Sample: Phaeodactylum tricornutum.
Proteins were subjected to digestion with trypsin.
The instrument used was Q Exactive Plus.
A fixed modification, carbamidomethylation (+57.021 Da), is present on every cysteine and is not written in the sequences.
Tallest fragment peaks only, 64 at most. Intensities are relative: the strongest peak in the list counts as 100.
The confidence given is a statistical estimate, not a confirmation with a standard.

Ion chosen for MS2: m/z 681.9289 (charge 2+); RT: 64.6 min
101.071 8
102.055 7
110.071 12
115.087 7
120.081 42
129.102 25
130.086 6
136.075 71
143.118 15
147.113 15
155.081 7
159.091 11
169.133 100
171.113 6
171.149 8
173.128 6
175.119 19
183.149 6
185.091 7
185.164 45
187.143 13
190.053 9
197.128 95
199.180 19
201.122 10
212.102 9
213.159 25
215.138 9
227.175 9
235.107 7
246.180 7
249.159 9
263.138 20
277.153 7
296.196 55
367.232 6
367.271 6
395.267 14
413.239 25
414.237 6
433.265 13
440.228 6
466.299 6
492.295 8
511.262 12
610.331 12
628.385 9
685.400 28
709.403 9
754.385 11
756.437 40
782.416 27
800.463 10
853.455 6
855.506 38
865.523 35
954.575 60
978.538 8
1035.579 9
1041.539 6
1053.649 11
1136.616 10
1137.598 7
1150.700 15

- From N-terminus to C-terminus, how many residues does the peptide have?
  A total of 13 residues.

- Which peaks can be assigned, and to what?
  y_1: 147.11
y_2: 246.18
y_5: 628.39
y_6: 685.40
y_7: 756.44
y_8: 855.51
y_9: 954.58
y_10: 1053.65
y_11: 1150.70
b_2: 213.16
y_1-H2O: 129.10
y_1-NH3: 130.09
a_2: 185.16
VPV internal: 296.20
VPVV internal: 395.27
GPWV internal: 440.23
PVVVA internal: 466.30
immonium W: 159.09

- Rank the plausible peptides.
  IVPVVVAGPWVVK
Match probability: 0.99
Also possible: n/a

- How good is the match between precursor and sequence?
  Calculated m/z: 681.9290; error: -0.2 ppm.

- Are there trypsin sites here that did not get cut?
  None.

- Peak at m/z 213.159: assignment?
  m/z 213.159 = b_2; the first 2 residues (IV), charge 1+.

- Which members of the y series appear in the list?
  y1, y2, y5, y6, y7, y8, y9, y10 and y11.